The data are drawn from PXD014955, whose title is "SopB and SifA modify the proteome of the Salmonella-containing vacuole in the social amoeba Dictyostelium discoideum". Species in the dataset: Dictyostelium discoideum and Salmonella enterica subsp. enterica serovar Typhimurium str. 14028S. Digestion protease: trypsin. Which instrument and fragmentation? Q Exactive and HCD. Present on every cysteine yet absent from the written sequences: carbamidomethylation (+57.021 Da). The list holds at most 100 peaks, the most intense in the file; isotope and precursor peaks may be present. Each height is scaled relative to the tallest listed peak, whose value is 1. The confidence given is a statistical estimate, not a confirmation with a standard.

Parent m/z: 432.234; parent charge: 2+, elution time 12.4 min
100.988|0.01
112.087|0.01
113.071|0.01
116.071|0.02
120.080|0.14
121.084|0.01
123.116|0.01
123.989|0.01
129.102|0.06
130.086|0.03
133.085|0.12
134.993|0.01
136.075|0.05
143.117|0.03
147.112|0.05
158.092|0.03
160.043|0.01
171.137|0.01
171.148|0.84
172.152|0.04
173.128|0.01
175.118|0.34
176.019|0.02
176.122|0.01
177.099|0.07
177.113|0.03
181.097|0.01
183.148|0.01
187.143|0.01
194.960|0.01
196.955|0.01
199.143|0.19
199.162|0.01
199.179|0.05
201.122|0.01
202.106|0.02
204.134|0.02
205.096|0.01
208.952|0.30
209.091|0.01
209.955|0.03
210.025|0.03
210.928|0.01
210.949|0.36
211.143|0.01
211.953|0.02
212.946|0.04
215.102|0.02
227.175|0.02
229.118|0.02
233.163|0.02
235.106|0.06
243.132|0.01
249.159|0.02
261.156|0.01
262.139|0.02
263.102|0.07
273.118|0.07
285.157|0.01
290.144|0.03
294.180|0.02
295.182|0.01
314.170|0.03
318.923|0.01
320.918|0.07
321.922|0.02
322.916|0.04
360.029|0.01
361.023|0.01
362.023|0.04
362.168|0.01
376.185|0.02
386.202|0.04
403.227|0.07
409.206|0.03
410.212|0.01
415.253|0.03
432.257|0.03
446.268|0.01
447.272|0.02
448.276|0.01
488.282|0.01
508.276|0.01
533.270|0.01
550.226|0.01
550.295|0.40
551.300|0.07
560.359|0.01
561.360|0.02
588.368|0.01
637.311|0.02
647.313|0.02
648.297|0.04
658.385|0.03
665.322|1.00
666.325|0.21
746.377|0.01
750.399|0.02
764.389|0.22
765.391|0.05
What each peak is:
175.118 → y1
290.144 → y2
403.227 → y3
550.295 → y4
665.322 → y5
764.389 → y6
199.143 → b2
314.170 → b3
158.092 → y1-NH3
273.118 → y2-NH3
386.202 → y3-NH3
533.270 → y4-NH3
647.313 → y5-H2O
648.297 → y5-NH3
746.377 → y6-H2O
171.148 → a2
201.122 → int. LD-CO
215.102 → int. VD
229.118 → int. LD
233.163 → int. FL-CO
235.106 → int. DF-CO
261.156 → int. FL
263.102 → int. DF
362.168 → int. VDF
376.185 → int. DFL
112.087 → imm R-NH3
120.080 → imm F
121.084 → imm F iso1
172.152 → a2 iso1
176.122 → y1 iso1
551.300 → y4 iso1
666.325 → y5 iso1
765.391 → y6 iso1
Sequence: VVDFLDR (99%)
PTMs: none
Molecular formula: C39H62N10O12
Backbone bonds with an ion: 6 of 6
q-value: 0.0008
Taxon: Dictyostelium discoideum
Measured neutral mass: 862.453 Da
Residues whose order the peaks leave open: none